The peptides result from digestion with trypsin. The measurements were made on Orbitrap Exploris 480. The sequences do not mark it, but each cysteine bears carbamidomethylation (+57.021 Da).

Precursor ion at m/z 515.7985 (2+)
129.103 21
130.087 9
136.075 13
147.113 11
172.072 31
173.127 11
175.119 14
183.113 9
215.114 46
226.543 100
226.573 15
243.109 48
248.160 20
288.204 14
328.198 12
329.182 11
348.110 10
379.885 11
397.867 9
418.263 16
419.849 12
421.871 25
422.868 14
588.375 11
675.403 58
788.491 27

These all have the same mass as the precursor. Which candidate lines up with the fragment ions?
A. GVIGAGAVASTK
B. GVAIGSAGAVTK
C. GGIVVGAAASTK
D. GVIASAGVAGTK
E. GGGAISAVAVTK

Select E (GGGAISAVAVTK).

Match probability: 0.99
Fragment assignments:
y(1) 147.113
y(2) 248.160
y(4) 418.263
y(6) 588.375
y(7) 675.403
y(8) 788.491
b(3) 172.072
b(4) 243.109
y(1)-18 129.103
y(1)-17 130.087
a(4) 215.114
int. GAIS 329.182